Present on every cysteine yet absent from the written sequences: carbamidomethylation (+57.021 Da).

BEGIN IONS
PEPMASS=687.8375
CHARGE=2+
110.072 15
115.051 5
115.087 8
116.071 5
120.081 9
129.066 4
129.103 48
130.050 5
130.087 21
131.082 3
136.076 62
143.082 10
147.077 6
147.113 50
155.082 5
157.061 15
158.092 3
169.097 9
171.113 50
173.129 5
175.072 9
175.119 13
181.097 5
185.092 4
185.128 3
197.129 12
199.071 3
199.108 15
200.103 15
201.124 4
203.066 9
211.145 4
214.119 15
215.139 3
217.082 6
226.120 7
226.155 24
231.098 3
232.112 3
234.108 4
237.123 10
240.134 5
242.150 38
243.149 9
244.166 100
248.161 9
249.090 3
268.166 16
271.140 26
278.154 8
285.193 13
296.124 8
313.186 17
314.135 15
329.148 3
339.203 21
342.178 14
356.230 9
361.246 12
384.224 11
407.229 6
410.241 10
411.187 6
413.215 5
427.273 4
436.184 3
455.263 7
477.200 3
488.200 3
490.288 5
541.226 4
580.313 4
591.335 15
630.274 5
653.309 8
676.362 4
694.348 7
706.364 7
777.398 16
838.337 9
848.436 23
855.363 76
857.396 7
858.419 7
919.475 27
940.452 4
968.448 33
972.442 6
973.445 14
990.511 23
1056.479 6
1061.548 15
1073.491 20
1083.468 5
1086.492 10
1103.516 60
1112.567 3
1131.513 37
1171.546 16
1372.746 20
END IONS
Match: RFGYESDLYPK, 0.99
Modified residues: none
Molecular formula: C64H91N15O19
Explained intensity: 39%
Bond coverage: 5 of 10
Neutral mass: 1373.660 Da
Fragment annotation:
y1: 147.113
y2: 244.166
y3: 407.229
b5: 653.309
b7: 855.363
b8: 968.448
b9: 1131.513
y1-H2O: 129.103
y1-NH3: 130.087
y2-H2O: 226.155
b7-NH3: 838.337
a8: 940.452
a9: 1103.516
immonium F: 120.081
immonium Y: 136.076

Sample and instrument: The study covers Spodoptera frugiperda and Trichoplusia ni. Sample details: strain: Sf21; material: cells; extract: tryptic peptides, high pH reversed-phase prefractionated; method: MaxQuant Andromeda peak list, HCD FTMS. Proteolytic enzyme: trypsin. Multiply charged fragments may be listed at their singly charged m/z, since the data were charge-deconvoluted.